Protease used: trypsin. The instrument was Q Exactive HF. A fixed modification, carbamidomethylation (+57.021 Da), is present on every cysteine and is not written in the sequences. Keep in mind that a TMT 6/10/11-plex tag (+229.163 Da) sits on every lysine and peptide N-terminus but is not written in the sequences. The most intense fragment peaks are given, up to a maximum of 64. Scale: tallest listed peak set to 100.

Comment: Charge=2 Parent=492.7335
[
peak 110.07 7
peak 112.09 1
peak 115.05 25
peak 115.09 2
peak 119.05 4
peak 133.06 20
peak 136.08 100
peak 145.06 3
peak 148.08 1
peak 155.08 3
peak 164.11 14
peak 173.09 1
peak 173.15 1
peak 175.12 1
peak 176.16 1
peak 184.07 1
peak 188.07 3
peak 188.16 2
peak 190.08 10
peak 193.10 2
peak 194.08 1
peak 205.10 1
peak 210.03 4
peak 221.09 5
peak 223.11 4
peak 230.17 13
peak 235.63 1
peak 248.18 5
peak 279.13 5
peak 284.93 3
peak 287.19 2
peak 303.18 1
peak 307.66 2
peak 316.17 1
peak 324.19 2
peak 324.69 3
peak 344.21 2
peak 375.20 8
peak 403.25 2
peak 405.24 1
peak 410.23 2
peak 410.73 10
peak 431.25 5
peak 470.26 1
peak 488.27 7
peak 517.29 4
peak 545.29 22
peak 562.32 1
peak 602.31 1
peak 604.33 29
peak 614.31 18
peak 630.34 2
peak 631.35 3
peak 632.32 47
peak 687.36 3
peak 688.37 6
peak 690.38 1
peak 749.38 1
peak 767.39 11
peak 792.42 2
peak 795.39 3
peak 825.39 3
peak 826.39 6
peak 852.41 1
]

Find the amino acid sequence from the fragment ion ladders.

The precursor's neutral mass is 983.452 Da, given m/z 492.7335 and charge 2+.

Here is the b series, read from the N-terminus and starting from a proton (1.007):
b1 287.19: +286.18 = G with the terminal +229.16
b2 344.21: +57.02 = G
b3 431.25: +87.04 = S
b4 488.27: +57.02 = G
b5 545.29: +57.02 = G
b6 632.32: +87.03 = S
b7 795.39: +163.07 = Y
b8 852.41: +57.02 = G
Remainder from the last b ion to MH+ minus water: 114.04 = a gap consistent with N, or G + G

Partial sequence: GGSGGSYG<114.04>.

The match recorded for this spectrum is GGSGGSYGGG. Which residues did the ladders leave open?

114.04 Da is GG, whose residues add up to 114.043.
Calculated mass 983.451 Da; observed 983.452 Da.

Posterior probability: 0.99
Ion assignments:
mz,ion
115.05,y2-H2O
133.06,y2
136.08,imm Y
145.06,int(GS)
190.08,y3
193.10,int(YG-CO)
221.09,int(YG)
230.17,cleaved tag
287.19,b1
344.21,b2
403.25,a3
431.25,b3
470.26,b4-H2O
488.27,b4
517.29,a5
545.29,b5
604.33,a6
614.31,b6-H2O
632.32,b6
767.39,a7
795.39,b7
852.41,b8